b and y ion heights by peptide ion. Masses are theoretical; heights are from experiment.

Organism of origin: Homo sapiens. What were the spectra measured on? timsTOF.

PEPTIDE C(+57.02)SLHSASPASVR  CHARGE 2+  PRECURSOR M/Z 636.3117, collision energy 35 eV
498.21 786 b_4
529.31 546 y_5
585.24 999 b_5
656.28 266 b_6
687.38 906 y_7
774.41 746 y_8
911.40 919 b_9
911.47 919 y_9
1024.55 626 y_10

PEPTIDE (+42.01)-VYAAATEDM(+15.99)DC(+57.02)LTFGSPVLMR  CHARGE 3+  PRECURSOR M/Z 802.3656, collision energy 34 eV
351.70 680 y_6²⁺
419.24 462 y_3
453.75 266 y_8²⁺
504.27 675 y_9²⁺
518.31 340 y_4
560.81 436 y_10²⁺
615.36 579 y_5
702.40 473 y_6
759.42 999 y_7
906.49 372 y_8
1007.53 462 y_9
1120.62 287 y_10

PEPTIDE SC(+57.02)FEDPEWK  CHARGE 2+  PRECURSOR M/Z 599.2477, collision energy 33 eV
248.07 152 b_2
333.19 380 y_2
395.14 673 b_3
524.18 310 b_4
559.29 690 y_4
639.21 445 b_5
674.31 999 y_5
803.36 711 y_6
865.30 266 b_7
950.43 923 y_7
1110.46 54 y_8

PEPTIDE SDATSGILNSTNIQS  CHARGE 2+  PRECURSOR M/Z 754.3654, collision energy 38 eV
274.10 364 b_3
347.19 999 y_3
375.15 413 b_4
462.18 512 b_5
519.20 290 b_6
562.28 327 y_5
632.29 444 b_7
649.32 308 y_6
745.37 389 b_8
763.36 555 y_7
859.42 253 b_9
876.44 327 y_8
946.45 364 b_10
989.53 68 y_9
1046.55 222 y_10
1047.50 321 b_11
1161.54 296 b_12
1234.63 327 y_12
1274.62 376 b_13

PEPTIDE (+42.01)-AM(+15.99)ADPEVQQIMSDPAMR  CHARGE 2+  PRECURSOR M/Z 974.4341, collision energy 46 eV
447.15 677 b_4
474.25 759 y_4
589.28 114 y_5
807.35 999 y_7
920.43 624 y_8
1048.49 749 y_9
1141.52 343 b_10
1687.78 666 y_15